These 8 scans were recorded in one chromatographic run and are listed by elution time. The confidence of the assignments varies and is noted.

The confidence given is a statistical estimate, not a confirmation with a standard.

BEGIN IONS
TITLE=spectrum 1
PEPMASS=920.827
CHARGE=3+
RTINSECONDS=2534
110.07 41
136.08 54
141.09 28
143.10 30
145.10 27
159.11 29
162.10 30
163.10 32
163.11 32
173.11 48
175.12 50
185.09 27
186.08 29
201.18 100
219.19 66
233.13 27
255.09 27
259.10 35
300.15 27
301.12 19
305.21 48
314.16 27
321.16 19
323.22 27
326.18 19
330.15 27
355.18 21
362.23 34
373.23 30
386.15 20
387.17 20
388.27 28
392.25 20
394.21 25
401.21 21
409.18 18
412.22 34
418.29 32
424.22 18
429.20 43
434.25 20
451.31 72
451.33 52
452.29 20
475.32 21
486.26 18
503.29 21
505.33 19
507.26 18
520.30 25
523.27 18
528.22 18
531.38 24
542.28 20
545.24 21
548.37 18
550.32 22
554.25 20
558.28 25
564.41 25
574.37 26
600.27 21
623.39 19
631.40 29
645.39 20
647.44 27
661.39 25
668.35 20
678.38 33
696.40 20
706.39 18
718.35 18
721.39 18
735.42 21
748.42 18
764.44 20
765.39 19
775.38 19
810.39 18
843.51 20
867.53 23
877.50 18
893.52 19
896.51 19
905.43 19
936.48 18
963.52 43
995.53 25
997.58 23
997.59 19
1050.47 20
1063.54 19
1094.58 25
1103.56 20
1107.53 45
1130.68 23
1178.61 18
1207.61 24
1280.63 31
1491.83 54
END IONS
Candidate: (itraq8)-SGAWDDNGVFIYTTLNHIK(itraq8) at M+1
Posterior probability: 0.45
Other possibilities: none of these (prob. 0.55)
Ion assignments:
451.31: y1 +K(itraq8)
564.41: y2 +I
1130.68: y7
392.25: b1 +(itraq8)-S
520.30: b3 +GA
706.39: b4 +W
1050.47: b7 +DDN
110.07: H immonium

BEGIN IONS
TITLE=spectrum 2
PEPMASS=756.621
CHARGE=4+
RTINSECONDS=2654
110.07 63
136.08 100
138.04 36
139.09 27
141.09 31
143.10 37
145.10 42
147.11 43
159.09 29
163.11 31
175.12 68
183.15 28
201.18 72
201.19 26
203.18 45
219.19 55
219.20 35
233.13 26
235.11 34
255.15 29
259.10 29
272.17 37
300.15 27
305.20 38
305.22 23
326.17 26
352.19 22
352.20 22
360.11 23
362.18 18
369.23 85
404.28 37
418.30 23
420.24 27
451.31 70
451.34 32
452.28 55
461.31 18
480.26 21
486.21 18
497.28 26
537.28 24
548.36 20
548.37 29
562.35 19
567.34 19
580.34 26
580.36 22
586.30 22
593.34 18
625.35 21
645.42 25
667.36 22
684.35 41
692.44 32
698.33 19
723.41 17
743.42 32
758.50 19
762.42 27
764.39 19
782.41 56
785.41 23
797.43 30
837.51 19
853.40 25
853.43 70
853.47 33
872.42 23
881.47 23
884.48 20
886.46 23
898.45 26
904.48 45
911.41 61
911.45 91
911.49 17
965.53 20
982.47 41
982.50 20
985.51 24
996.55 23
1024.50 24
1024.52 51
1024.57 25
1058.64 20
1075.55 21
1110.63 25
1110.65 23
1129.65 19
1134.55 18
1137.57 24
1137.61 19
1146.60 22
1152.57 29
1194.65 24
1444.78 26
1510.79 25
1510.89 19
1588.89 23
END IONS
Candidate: (itraq8)-FQSDELLLDDDEFGLEGGNQQPPR
Posterior probability: 0.99
Other possibilities: nothing close
Ion assignments:
175.12: y1 +R
272.17: y2 +P
369.23: y3 +P
497.28: y4 +Q
625.35: y5 +Q
853.43: y8 +GGN
982.47: y9 +E
1152.57: y11 +GL
452.28: b1 +(itraq8)-F
580.34: b2 +Q
667.36: b3 +S
782.41: b4 +D
911.45: b5 +E
1024.52: b6 +L
1137.61: b7 +L
352.20: y3-NH3
480.26: y4-NH3
1134.55: y11-H2O
764.39: b4-H2O

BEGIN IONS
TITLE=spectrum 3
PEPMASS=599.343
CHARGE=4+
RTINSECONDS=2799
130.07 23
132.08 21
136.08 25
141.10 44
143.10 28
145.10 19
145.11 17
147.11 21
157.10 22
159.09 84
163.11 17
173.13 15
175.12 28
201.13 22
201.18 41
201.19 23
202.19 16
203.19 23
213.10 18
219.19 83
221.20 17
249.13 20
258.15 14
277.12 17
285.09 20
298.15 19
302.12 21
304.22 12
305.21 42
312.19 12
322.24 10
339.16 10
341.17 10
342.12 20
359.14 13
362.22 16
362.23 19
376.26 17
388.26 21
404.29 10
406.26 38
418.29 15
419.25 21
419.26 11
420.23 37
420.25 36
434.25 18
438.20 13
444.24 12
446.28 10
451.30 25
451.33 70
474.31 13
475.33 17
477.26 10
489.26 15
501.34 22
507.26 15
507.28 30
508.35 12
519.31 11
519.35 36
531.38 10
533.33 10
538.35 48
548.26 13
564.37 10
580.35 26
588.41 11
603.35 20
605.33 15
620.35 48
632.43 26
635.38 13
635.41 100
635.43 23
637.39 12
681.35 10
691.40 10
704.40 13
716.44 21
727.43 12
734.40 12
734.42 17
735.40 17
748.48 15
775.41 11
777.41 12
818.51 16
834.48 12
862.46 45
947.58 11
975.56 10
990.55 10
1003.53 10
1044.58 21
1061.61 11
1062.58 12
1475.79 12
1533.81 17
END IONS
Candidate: (itraq8)-N(deam)SLNQISLWDGIIPSK(itraq8)
Posterior probability: 0.98
Other possibilities: nothing close
Ion assignments:
538.35: y2 +SK(itraq8)
635.41: y3 +P
748.48: y4 +I
420.25: b1 +(itraq8)-N(deam)
507.28: b2 +S
620.35: b3 +L
734.40: b4 +N
862.46: b5 +Q
975.56: b6 +I
1062.58: b7 +S
1533.81: b11
489.26: b2-H2O
1044.58: b7-H2O
359.14: int WDG
159.09: W immonium

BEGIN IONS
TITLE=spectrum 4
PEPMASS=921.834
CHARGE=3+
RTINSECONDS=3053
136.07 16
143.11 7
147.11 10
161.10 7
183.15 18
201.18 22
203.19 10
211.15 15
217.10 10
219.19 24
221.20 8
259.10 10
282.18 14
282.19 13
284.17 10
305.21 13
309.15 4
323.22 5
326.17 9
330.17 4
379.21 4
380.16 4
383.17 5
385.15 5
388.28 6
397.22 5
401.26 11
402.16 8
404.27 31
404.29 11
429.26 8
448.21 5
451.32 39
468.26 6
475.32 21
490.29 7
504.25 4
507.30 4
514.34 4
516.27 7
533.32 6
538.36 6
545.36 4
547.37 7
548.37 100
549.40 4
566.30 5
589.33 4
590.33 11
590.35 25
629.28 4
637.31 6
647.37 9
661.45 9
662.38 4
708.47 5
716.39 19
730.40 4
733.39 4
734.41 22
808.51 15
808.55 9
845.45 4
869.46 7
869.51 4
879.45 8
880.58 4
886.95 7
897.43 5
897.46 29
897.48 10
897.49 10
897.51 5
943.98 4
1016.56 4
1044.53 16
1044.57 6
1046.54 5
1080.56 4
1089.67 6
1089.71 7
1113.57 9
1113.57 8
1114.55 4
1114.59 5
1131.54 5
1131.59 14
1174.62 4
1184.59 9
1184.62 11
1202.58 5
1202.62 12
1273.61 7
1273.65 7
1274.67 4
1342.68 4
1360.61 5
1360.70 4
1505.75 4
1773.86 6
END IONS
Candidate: (itraq8)-VAN(deam)GSYFSAASQADPLAFLPK(itraq8)
Posterior probability: 0.99
Other possibilities: nothing close
Ion assignments:
451.32: y1 +K(itraq8)
548.37: y2 +P
661.45: y3 +L
808.51: y4 +F
1089.71: y7 +PLA
545.36: y7^2+
404.27: b1 +(itraq8)-V
475.32: b2 +A
590.35: b3 +N(deam)
647.37: b4 +G
734.41: b5 +S
897.46: b6 +Y
1044.53: b7 +F
1131.59: b8 +S
1202.62: b9 +A
1273.65: b10 +A
1360.70: b11 +S
716.39: b5-H2O
879.45: b6-H2O
1113.57: b8-H2O
1114.55: b8-NH3
1184.59: b9-H2O
1342.68: b11-H2O
183.15: int PL-CO
211.15: int PL
326.17: int DPL
429.26: int PLAF
136.07: Y immonium

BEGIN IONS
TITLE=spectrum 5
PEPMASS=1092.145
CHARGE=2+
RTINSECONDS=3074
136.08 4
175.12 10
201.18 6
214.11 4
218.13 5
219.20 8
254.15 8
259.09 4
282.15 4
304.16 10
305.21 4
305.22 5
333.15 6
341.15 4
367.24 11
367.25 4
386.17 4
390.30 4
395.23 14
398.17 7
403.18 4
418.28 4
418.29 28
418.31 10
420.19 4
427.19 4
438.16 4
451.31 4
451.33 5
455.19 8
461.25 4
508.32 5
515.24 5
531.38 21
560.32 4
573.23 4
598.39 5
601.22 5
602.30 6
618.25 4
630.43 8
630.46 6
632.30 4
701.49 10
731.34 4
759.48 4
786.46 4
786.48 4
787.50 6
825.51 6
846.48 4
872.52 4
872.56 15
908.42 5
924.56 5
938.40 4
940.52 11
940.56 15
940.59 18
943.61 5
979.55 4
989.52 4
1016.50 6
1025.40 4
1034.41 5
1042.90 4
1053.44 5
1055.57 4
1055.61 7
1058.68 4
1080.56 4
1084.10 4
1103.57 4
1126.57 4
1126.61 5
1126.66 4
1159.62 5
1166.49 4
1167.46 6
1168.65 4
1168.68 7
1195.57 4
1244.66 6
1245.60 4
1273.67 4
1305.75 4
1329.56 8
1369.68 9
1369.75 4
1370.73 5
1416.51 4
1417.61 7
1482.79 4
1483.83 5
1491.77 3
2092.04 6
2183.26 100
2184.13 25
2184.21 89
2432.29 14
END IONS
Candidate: (itraq8)-IIVAIENPQDIIVQSAR
Posterior probability: 0.90
Other possibilities: nothing close
Ion assignments:
175.12: y1 +R
461.25: y4 +QSA
560.32: y5 +V
786.48: y7 +II
1126.61: y10 +PQD
1369.68: y12 +EN
1482.79: y13 +I
418.29: b1 +(itraq8)-I
531.38: b2 +I
701.49: b4 +VA
943.61: b6 +IE
390.30: a1
2183.26: parent

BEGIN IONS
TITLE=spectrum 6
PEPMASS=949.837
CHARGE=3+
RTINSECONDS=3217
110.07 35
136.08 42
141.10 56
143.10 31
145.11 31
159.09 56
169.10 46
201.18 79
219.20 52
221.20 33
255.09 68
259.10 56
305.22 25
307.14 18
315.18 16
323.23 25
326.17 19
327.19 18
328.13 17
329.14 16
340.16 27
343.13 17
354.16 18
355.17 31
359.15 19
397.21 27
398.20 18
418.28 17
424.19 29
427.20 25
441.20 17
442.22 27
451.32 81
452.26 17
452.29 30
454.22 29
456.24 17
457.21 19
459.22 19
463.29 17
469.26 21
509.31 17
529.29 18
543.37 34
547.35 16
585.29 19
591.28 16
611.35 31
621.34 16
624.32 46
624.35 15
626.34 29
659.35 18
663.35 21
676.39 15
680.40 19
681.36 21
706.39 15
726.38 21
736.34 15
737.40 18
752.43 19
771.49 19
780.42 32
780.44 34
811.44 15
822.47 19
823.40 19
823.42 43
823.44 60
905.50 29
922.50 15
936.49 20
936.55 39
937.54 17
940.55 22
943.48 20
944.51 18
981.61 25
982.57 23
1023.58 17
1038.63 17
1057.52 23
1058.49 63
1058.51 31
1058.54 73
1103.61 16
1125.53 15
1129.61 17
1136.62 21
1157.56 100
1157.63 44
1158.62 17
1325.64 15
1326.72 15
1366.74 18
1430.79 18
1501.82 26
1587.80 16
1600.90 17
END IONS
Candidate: (itraq8)-FGN(deam)GVYDVPAWSISILPDC(cam)K(itraq8)
Posterior probability: 0.99
Other possibilities: nothing close
Ion assignments:
451.32: y1 +K(itraq8)
611.35: y2 +C(cam)
726.38: y3 +D
823.42: y4 +P
1136.62: y7 +SIL
452.29: b1 +(itraq8)-F
509.31: b2 +G
624.32: b3 +N(deam)
681.36: b4 +G
780.42: b5 +V
943.48: b6 +Y
1058.51: b7 +D
1157.56: b8 +V
355.17: y3-NH3^2+
944.51: y14-NH3^2+
752.43: a5
326.17: int LPD
136.08: Y immonium
159.09: W immonium

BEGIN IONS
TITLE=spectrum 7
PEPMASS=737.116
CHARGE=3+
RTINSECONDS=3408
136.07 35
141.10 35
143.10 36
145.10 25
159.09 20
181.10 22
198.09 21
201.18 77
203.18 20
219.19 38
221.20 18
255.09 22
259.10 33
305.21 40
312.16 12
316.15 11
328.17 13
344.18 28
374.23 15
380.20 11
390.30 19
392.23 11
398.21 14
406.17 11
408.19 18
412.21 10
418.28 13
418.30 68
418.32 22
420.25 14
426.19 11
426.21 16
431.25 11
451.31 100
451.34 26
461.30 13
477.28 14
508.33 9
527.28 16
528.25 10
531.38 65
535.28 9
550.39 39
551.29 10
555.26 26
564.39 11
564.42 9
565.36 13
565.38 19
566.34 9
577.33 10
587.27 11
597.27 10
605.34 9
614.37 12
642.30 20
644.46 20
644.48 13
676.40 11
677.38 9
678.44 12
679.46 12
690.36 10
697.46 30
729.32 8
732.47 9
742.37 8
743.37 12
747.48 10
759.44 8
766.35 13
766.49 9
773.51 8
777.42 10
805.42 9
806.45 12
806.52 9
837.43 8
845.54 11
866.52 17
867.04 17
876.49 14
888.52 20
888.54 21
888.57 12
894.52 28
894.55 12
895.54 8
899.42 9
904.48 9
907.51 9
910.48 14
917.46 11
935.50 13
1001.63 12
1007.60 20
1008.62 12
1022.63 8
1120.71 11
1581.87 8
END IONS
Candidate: (itraq8)-LLIEDIGELK(itraq8)PTIF
Posterior probability: 0.65
Other possibilities: none of these (prob. 0.35)
Ion assignments:
418.30: b1 +(itraq8)-L
531.38: b2 +L
644.46: b3 +I
773.51: b4 +E
888.54: b5 +D
1001.63: b6 +I
867.04: b10^2+
1022.63: b13^2+ +PTI
390.30: a1

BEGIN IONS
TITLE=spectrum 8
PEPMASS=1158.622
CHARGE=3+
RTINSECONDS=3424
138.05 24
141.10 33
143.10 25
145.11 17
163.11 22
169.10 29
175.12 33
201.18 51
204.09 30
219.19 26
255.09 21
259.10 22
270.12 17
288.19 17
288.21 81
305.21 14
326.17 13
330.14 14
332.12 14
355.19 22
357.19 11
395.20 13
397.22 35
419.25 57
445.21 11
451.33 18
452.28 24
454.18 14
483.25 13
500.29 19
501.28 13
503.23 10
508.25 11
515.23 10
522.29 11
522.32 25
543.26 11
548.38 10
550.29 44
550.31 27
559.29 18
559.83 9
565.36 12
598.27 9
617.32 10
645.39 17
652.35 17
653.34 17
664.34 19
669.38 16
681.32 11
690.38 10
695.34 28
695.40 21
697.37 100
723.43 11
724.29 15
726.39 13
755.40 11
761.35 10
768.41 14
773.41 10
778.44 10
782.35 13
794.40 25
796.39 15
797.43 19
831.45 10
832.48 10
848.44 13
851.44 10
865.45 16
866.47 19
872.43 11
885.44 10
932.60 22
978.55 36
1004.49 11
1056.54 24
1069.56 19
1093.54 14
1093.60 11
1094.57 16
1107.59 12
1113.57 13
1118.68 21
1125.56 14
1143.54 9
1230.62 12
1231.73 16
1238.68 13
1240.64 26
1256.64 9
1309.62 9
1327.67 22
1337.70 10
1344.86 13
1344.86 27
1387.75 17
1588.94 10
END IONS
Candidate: (itraq8)-NMFPAIDFSLIESDEDILWK(itraq8)PDIR at M+1
Posterior probability: 0.99
Other possibilities: nothing close
Ion assignments:
175.12: y1 +R
288.21: y2 +I
500.29: y4 +PD
1118.68: y6 +WK(itraq8)
559.83: y6^2+
1231.73: y7 +L
1344.86: y8 +I
419.25: b1 +(itraq8)-N
550.29: b2 +M
697.37: b3 +F
794.40: b4 +P
865.45: b5 +A
978.55: b6 +I
1093.54: b7 +D
1240.64: b8 +F
1327.67: b9 +S
483.25: y4-NH3
848.44: b5-NH3
669.38: a3
326.17: int PDI
645.39: int K(itraq8)PD

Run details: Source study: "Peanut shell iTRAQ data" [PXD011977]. Sample: Arachis hypogaea. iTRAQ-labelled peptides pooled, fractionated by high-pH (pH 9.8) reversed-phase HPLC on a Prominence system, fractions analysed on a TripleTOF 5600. The enzyme used for digestion was trypsin. Instrument = TripleTOF 5600.